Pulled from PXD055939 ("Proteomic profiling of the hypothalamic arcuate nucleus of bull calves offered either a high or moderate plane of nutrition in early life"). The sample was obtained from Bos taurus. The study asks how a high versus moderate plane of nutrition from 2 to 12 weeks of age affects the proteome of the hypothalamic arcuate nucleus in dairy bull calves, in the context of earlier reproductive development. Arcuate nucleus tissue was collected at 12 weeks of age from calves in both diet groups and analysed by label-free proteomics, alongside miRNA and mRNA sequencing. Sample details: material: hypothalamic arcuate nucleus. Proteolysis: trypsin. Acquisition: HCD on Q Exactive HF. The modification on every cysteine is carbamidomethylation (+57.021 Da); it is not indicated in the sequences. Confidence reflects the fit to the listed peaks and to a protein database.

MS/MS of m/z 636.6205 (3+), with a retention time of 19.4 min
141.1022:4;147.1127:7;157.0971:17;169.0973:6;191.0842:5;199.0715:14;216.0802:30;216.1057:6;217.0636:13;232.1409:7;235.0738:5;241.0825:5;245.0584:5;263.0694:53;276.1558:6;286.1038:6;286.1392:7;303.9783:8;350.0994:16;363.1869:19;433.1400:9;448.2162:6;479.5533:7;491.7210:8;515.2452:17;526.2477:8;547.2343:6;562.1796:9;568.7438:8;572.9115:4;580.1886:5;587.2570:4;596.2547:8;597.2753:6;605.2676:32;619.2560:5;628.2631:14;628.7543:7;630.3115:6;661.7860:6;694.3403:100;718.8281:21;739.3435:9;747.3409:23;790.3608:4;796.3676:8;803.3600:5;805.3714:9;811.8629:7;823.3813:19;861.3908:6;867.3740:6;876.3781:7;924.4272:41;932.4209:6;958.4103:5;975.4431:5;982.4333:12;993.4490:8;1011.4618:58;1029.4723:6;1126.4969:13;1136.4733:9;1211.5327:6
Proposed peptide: GVEEGPQTQGEGPGHSEGR 99%
Modifications: none | Monoisotopic mass: 1906.8405 Da | Matched intensity: 20% | Protein match: PAXIP1 associated glutamate rich protein 1 (PRRT2, A0AAA9TQS6) | Residues: 88-106 | Organism: Bos taurus | Measured neutral mass: 1906.840 Da | Order taken from the database: G1-V2, P6-Q7, T8-Q9, G10-E11, P13-H15, S16-E17
Peak identities: y(2) at 232.14, y(4) at 448.22, y(7) at 739.34, y(8) at 796.37, y(10) at 982.43, y(10)^2 at 491.72, y(12) at 1211.53, y(14)^2 at 718.83, y(15)^2 at 747.34, y(16)^2 at 811.86, y(17)^2 at 876.38, b(2) at 157.10, b(3) at 286.14, b(18)^2 at 867.37, y(11)-NH3^2 at 547.23, y(12)-H2O^2 at 597.28, y(13)-NH3^2 at 661.79
Probably co-isolated: M(+15.99)DSTEPAYSEK, 2+, precursor 637.27. Ions: y(1) at 147.11, b(2) at 263.07, y(2) at 276.16, b(3) at 350.10, y(3) at 363.19, y(4) at 526.25, b(5) at 580.19, y(6) at 694.34, y(7) at 823.38, y(8) at 924.43, y(9) at 1011.46, y(10) at 1126.50